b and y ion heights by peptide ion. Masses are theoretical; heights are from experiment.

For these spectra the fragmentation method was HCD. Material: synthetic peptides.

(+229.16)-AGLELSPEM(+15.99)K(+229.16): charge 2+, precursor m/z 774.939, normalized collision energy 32
301.207 (490) [b1]
358.229 (340) [b2]
376.276 (380) [y1]
471.313 (480) [b3]
523.311 (130) [y2]
600.355 (999) [b4]
652.354 (20) [y3]
713.440 (609) [b5]
749.406 (300) [y4]
800.472 (699) [b6]
836.439 (160) [y5]
949.523 (90) [y6]
1026.567 (160) [b8]
1078.565 (50) [y7]
1173.602 (20) [b9]
1248.671 (40) [y9]

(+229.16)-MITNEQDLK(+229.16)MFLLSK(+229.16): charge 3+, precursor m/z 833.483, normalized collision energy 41
361.211 (999) [b1]
376.276 (470) [y1]
463.308 (619) [y2]
474.295 (549) [b2]
575.342 (230) [b3]
576.392 (460) [y3]
662.925 (110) [y7^2+]
689.385 (140) [b4]
719.467 (360) [y8^2+]
766.431 (340) [b9^2+]
776.980 (40) [y9^2+]
818.428 (310) [b5]
831.952 (210) [b10^2+]
836.544 (300) [y5]
841.010 (60) [y10^2+]
905.486 (230) [b11^2+]
946.487 (120) [b6]
962.028 (120) [b12^2+]
967.585 (300) [y6]
1013.076 (90) [y13^2+]
1018.570 (50) [b13^2+]
1061.513 (559) [b7]
1062.086 (20) [b14^2+]
1069.618 (50) [y14^2+]
1174.598 (150) [b8]
1324.843 (40) [y7]

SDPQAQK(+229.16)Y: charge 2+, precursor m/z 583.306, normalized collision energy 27
182.081 (40) [y1]
428.178 (40) [b4]
433.750 (20) [y5^2+]
482.277 (999) [y6^2+]
492.769 (120) [b7^2+]
499.215 (70) [b5]
539.339 (110) [y2]
539.790 (20) [y7^2+]
627.273 (20) [b6]
667.398 (190) [y3]
738.435 (230) [y4]
866.493 (50) [y5]
963.546 (30) [y6]

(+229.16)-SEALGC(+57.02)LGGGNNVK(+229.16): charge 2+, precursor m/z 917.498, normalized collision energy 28
317.202 (230) [b1]
376.276 (999) [y1]
446.245 (539) [b2]
475.344 (200) [y2]
517.282 (569) [b3]
589.387 (130) [y3]
630.366 (549) [b4]
659.361 (20) [y11^2+]
687.387 (180) [b5]
703.430 (60) [y4]
760.451 (90) [y5]
817.473 (140) [y6]
847.418 (210) [b6]
874.494 (380) [y7]
960.502 (170) [b7]
987.578 (110) [y8]
1017.524 (70) [b8]
1074.545 (30) [b9]
1131.567 (20) [b10]
1147.609 (50) [y9]
1204.631 (170) [y10]
1245.609 (20) [b11]
1317.715 (50) [y11]
1359.652 (30) [b12]
1388.752 (40) [y12]
1458.721 (30) [b13]

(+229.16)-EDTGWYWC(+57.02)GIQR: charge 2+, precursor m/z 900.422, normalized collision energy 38
175.119 (649) [y1]
303.178 (90) [y2]
359.213 (500) [b1]
473.283 (170) [y4]
474.240 (999) [b2]
575.287 (130) [b3]
632.309 (360) [b4]
633.314 (150) [y5]
818.388 (689) [b5]
819.393 (310) [y6]
981.452 (659) [b6]
982.456 (420) [y7]
1167.531 (120) [b7]
1168.536 (180) [y8]
1225.557 (160) [y9]
1326.605 (460) [y10]
1384.583 (130) [b9]
1441.632 (110) [y11]
1625.726 (60) [b11]

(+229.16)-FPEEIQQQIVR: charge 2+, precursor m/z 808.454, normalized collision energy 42
175.119 (769) [y1]
274.187 (130) [y2]
377.239 (999) [b1]
387.271 (130) [y3]
474.291 (40) [b2]
515.330 (120) [y4]
603.334 (200) [b3]
643.389 (100) [y5]
732.377 (729) [b4]
771.447 (110) [y6]
845.461 (280) [b5]
884.531 (210) [y7]
973.519 (160) [b6]
1013.574 (180) [y8]
1101.578 (60) [b7]
1142.616 (80) [y9]
1229.636 (30) [b8]
1239.669 (500) [y10]

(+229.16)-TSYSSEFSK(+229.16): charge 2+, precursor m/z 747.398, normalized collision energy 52
331.218 (999) [b1]
376.276 (340) [y1]
418.250 (929) [b2]
463.308 (250) [y2]
581.313 (290) [b3]
610.376 (90) [y3]
668.345 (290) [b4]
755.377 (110) [b5]
826.451 (40) [y5]
884.420 (80) [b6]

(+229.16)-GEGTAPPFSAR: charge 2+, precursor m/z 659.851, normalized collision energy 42
175.119 (629) [y1]
246.156 (100) [y2]
287.192 (150) [b1]
333.188 (70) [y3]
416.234 (180) [b2]
473.256 (150) [b3]
480.257 (20) [y4]
574.303 (539) [b4]
577.309 (60) [y5]
645.341 (999) [b5]
674.362 (310) [y6]
742.393 (30) [b6]
745.399 (70) [y7]
846.447 (20) [y8]
903.468 (110) [y9]
986.514 (10) [b8]
1032.511 (20) [y10]

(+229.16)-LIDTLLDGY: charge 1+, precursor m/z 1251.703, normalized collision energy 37
343.254 (639) [b1]
456.338 (230) [b2]
571.365 (999) [b3]
672.413 (480) [b4]
785.497 (190) [b5]
898.581 (40) [b6]
1013.608 (100) [b7]
1070.630 (10) [b8]

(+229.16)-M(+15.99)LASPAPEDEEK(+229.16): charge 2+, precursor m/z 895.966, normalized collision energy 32
376.276 (430) [y1]
377.206 (340) [b1]
488.245 (80) [y6^2+]
490.290 (240) [b2]
505.318 (250) [y2]
561.327 (390) [b3]
572.290 (40) [y8^2+]
615.806 (30) [y9^2+]
634.361 (669) [y3]
648.359 (480) [b4]
749.388 (190) [y4]
816.449 (190) [b6]
878.430 (30) [y5]
975.483 (709) [y6]
1042.544 (30) [b8]
1046.520 (120) [y7]
1143.573 (999) [y8]
1157.571 (110) [b9]
1230.605 (460) [y9]
1286.614 (20) [b10]
1301.642 (260) [y10]
1414.726 (190) [y11]

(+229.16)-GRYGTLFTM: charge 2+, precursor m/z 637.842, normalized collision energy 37
150.058 (469) [y1]
251.106 (802) [y2]
287.192 (30) [b1]
332.192 (45) [b4^2+]
382.716 (318) [b5^2+]
398.174 (30) [y3]
439.258 (666) [b6^2+]
443.293 (91) [b2]
512.792 (999) [b7^2+]
563.316 (605) [b8^2+]
606.356 (45) [b3]
663.378 (45) [b4]
764.425 (272) [b5]
877.509 (560) [b6]
988.492 (91) [y8]
1024.578 (333) [b7]
1125.625 (45) [b8]

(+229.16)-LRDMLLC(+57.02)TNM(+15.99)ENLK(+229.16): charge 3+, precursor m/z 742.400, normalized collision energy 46
250.181 (50) [b2^2+]
302.205 (30) [y3^2+]
307.695 (519) [b3^2+]
343.254 (210) [b1]
373.215 (200) [b4^2+]
376.276 (999) [y1]
429.757 (150) [b5^2+]
486.299 (140) [b6^2+]
489.360 (250) [y2]
499.355 (100) [b2]
566.314 (120) [b7^2+]
603.403 (180) [y3]
614.382 (160) [b3]
616.838 (40) [b8^2+]
673.860 (70) [b9^2+]
732.445 (100) [y4]
745.423 (100) [b4]
858.507 (170) [b5]
971.591 (90) [b6]

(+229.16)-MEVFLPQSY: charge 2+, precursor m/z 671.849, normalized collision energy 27
182.081 (30) [y1]
269.113 (100) [y2]
397.172 (10) [y3]
490.253 (20) [b2]
494.225 (290) [y4]
589.322 (70) [b3]
607.309 (20) [y5]
736.390 (340) [b4]
849.474 (999) [b5]
1074.586 (120) [b7]